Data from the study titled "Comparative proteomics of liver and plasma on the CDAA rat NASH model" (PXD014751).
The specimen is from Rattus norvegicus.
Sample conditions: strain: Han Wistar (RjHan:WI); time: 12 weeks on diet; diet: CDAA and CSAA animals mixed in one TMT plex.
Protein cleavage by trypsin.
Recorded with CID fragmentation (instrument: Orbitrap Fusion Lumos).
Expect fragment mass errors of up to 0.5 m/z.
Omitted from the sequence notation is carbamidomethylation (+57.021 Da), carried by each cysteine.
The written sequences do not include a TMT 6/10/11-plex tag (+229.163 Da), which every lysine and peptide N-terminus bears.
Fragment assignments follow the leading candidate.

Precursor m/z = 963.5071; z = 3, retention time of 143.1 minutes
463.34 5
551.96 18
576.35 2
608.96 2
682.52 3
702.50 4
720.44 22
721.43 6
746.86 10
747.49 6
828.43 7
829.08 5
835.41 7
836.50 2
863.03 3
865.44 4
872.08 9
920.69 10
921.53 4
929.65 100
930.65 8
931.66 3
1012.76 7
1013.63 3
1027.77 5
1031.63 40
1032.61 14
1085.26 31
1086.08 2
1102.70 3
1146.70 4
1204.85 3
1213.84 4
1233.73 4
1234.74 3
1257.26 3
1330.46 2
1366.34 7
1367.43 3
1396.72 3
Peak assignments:
463.34 → y2
576.35 → y3
720.44 → y5
835.41 → y6
1031.63 → y8
1146.70 → y9
1233.73 → y10
1396.72 → y11
1102.70 → b6
551.96 → b6 2+
682.52 → b8 2+
746.86 → b9 2+
872.08 → b11 2+
929.65 → b12 2+
1027.77 → b14 2+
1085.26 → b15 2+
1213.84 → b18 2+
1257.26 → b19 2+
702.50 → y5-H2O
863.03 → b11-H2O 2+
920.69 → b12-H2O 2+
721.43 → y5 M+1
836.50 → y6 M+1
1032.61 → y8 M+1
1234.74 → y10 M+1
Matches:
- TVEKADNFEYSDPVDGSISK 99%
Modified residues: only the fixed ones; Calculated monoisotopic mass: 2887.5060 Da; Bonds covered: 11 of 19; From protein: Phosphoglucomutase-1 (Pgm1, P38652); Position in protein: 467-486; Neutral mass: 2887.499 Da; Stretches of unproven order: T1-D6, N7-F8, P13-V14, G16-S17